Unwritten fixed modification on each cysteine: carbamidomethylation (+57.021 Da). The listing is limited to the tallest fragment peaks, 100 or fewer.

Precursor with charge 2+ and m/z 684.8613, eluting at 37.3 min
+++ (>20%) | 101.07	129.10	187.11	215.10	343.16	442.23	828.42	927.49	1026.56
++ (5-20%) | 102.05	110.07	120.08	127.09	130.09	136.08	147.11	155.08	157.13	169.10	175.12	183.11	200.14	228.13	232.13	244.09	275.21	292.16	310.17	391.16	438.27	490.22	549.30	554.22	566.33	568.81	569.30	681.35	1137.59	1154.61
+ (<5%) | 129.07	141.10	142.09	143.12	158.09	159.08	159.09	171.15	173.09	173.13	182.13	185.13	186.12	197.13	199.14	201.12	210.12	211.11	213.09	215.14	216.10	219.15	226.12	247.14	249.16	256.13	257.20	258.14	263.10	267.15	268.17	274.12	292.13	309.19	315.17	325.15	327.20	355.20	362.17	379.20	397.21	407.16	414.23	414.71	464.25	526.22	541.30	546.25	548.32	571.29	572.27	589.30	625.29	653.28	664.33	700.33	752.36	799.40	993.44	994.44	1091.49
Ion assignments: y1 at 147.11 | y2 at 275.21 | y3 at 438.27 | y4 at 566.33 | y5 at 681.35 | y6 at 828.42 | y6²⁺ at 414.71 | y7 at 927.49 | y7²⁺ at 464.25 | y8 at 1026.56 | y9 at 1154.61 | b2 at 215.10 | b3 at 343.16 | b4 at 442.23 | b5 at 541.30 | y1-H2O at 129.10 | y1-NH3 at 130.09 | y2-H2O at 257.20 | y4-H2O at 548.32 | y4-NH3 at 549.30 | y5-NH3 at 664.33 | y9-NH3 at 1137.59 | y9-H2O²⁺ at 568.81 | y9-NH3²⁺ at 569.30 | b3-H2O at 325.15 | a2 at 187.11 | a3 at 315.17 | a4 at 414.23 | int VV-CO at 171.15 | int VV at 199.14 | int VQ-CO at 200.14 | int VF-CO at 219.15 | int VQ at 228.13 | int DQ at 244.09 | int VF at 247.14 | int FD at 263.10 | int QY at 292.13 | int YK at 292.16 | int VQV at 327.20 | int VFD at 362.17 | int FDQ at 391.16 | int DQY at 407.16 | int VFDQ at 490.22 | int FDQY at 554.22 | imm. Q at 101.07 | imm. F at 120.08 | imm. Y at 136.08
Potential peptides:
1) DVQVVFDQYKK 99%
Modified residues: none
Chemical formula: C63H97N15O19
Theoretical neutral mass: 1367.7085 Da
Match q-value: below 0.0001
From protein: Fructose-1,6-bisphosphatase, cytosolic (PTTT1_LOCUS35815, A0A8J9SRN0)
Species: Phaeodactylum tricornutum
Observed mass: 1367.708 Da

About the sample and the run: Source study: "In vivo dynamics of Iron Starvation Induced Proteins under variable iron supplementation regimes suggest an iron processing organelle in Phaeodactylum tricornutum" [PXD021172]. The sample originates from Phaeodactylum tricornutum. Sample details: material: cells. Proteolytic enzyme: trypsin. MS instrument: Q Exactive Plus.